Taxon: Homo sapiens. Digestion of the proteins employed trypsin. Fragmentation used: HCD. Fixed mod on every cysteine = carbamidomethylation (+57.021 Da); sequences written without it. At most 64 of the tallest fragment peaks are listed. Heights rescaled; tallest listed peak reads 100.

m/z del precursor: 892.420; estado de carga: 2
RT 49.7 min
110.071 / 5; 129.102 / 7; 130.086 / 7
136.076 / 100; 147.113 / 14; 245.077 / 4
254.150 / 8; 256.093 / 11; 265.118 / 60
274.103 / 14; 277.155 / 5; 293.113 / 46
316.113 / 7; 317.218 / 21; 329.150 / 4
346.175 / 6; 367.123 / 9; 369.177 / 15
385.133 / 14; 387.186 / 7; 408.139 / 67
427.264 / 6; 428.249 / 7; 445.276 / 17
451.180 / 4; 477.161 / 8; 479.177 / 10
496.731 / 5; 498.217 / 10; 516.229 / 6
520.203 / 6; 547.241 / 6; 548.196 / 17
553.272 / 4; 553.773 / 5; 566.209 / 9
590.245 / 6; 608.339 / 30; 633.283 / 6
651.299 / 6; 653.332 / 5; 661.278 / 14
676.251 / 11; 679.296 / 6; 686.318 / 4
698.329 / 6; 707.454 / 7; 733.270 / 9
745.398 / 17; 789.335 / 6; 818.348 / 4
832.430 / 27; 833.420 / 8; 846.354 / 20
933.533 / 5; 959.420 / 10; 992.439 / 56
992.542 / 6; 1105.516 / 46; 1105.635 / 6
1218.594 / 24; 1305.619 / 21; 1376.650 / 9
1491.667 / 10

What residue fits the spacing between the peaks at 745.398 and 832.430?
The two peaks differ by 87.032; this matches serine (S), residue mass 87.032.

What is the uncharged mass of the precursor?
1782.825 Da; that is (m/z − 1.00728) times 2.

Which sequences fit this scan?
YEDASLICSHYQGIK (prob. 0.99)

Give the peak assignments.
136.076 Y immonium | 408.139 b3 | 265.118 a2 | 293.113 b2 | 608.339 y5 | 832.430 y7 | 317.218 y3 | 745.398 y6 | 548.196 b5-18 | 445.276 y4 | 661.278 b6-18 | 147.113 y1 | 274.103 DAS internal | 256.093 DAS-18 internal | 479.177 b4 | 566.209 b5 | 130.086 y1-17 | 129.102 y1-18 | 316.113 EDA internal | 428.249 y4-17 | 387.186 DASL internal | 651.299 a6 | 679.296 b6 | 427.264 y4-18 | 653.332 y11^2 | 553.773 y9^2 13C | 110.071 H immonium | 496.731 y8^2 | 245.077 ED internal | 451.180 a4 | 553.272 y9^2

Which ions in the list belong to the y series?
y1, y3, y4, y5, y6, y7, y8, y9 and y11.

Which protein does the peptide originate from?
Protein GREB1 (GREB1, Q4ZG55), residues 1419 to 1433.

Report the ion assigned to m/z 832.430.
The ion observed at m/z 832.430 is y7. It represents the last 7 residues (SHYQGIK), charge 1+.

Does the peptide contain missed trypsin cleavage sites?
No missed cleavages.